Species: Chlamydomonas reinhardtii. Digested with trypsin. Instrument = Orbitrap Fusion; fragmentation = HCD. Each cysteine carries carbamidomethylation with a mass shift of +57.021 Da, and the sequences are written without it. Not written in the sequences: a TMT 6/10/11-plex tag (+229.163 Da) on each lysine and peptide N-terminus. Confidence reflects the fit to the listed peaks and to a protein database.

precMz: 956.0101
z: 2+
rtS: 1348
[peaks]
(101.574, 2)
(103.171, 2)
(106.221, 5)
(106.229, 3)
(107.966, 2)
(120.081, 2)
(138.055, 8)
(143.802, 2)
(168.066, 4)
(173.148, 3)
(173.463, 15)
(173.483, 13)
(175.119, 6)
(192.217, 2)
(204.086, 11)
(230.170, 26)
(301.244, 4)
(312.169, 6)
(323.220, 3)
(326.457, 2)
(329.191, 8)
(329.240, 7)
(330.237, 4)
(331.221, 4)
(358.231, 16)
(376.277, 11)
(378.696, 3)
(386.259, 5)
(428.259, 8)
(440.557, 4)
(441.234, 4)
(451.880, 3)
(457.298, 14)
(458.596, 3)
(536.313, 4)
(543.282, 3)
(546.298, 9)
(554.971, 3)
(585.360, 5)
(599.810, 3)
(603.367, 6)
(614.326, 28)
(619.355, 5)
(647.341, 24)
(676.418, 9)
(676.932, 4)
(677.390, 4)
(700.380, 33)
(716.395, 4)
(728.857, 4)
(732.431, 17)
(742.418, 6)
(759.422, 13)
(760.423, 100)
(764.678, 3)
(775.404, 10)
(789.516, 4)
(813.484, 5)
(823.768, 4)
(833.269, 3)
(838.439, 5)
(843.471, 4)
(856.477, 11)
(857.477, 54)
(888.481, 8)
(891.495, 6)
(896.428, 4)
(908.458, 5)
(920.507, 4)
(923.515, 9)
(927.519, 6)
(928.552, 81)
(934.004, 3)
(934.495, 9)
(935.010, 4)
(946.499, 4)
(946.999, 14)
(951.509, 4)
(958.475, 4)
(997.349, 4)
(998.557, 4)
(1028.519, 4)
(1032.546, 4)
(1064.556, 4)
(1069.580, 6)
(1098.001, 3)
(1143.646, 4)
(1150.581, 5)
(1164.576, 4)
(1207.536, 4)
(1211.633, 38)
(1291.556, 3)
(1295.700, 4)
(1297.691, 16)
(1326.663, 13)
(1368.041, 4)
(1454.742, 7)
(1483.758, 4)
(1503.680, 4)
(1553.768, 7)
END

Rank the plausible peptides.
#1 QVQN(deam)GVAAALDGEVPGR (confidence 99%)

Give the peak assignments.
175.119 = y1 +R | 329.191 = y3 +PG | 428.259 = y4 +V | 614.326 = y6 +GE | 1211.633 = y13 | 1326.663 = y14 +N(deam) | 1454.742 = y15 +Q | 1553.768 = y16 +V | 358.231 = b1 +Q | 457.298 = b2 +V | 585.360 = b3 +Q | 700.380 = b4 +N(deam) | 856.477 = b6 +GV | 927.519 = b7 +A | 998.557 = b8 +A | 1069.580 = b9 +A | 1297.691 = b11 +LD | 1483.758 = b13 +GE | 312.169 = y3-17 | 330.237 = a1 | 946.999 = p-18^2 | 230.170 = intact tag

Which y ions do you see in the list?
y1, y3, y4, y6, y13, y14, y15 and y16.

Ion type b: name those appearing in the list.
b1, b2, b3, b4, b6, b7, b8, b9, b11 and b13.

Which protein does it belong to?
Lipid-binding serum glycoprotein C-terminal domain-containing protein (CHLRE_06g278122v5, A0A2K3DNW6), residues 235 to 251.